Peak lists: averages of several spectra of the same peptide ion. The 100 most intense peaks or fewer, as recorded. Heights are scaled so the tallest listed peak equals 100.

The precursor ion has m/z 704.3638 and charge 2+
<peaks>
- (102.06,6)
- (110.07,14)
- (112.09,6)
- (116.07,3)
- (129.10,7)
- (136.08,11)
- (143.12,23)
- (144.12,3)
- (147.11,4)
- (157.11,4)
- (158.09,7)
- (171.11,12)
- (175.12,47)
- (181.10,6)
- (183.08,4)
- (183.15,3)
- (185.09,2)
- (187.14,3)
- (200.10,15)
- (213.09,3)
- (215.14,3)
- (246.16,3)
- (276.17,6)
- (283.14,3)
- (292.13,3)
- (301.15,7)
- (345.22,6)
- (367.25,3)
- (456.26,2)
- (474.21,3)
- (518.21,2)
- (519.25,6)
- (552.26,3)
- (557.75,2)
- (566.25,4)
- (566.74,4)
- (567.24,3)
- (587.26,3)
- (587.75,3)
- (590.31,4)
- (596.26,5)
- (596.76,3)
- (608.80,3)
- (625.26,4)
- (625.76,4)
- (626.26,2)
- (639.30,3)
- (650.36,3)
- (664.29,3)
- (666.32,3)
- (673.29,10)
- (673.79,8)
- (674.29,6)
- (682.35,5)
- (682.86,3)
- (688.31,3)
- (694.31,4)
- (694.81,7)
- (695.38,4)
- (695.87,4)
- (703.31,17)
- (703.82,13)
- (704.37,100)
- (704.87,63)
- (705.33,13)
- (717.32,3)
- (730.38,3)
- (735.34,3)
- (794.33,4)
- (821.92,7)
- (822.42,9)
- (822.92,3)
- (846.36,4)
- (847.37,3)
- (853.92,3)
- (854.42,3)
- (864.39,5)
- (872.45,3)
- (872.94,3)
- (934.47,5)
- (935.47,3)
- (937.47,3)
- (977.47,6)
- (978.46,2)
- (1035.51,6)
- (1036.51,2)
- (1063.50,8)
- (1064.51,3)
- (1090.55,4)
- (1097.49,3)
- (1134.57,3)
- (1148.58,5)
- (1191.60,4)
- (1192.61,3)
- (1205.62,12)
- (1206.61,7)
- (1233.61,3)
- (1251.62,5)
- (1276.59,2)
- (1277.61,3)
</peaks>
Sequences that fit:
* AQTILEAQGEVAR with a sodium ion in place of a proton (+21.982 Da); the site is not settled (very strong)
Protein: Modulator of FtsH protease HflK (hflK, P0ABC7)
Taxon: Escherichia coli
Explained peaks: 175.12 (y(1)), 246.16 (y(2)), 345.22 (y(3)), 730.38 (y(7)), 200.10 (b(2)), 301.15 (b(3)), 934.47 (b(9)), 1063.50 (b(10)), 1233.61 (b(12)), 157.11 (y(1)-H2O), 158.09 (y(1)-NH3), 456.26 (y(4)-H2O), 864.39 (y(8)-NH3), 977.47 (y(9)-NH3), 1090.55 (y(10)-NH3), 1191.60 (y(11)-NH3), 183.08 (b(2)-NH3), 283.14 (b(3)-H2O), 1035.51 (a(10)), 1205.62 (a(12)), 704.37 (parent^2), 102.06 (E immonium), 112.09 (R-NH3 immonium), 704.87 (parent^2 iso1), 935.47 (b(9) iso1), 978.46 (y(9)-NH3 iso1), 1036.51 (a(10) iso1), 1064.51 (b(10) iso1), 1192.61 (y(11)-NH3 iso1), 1206.61 (a(12) iso1)

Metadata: Taxonomy: Escherichia coli. Fragmentation used: HCD.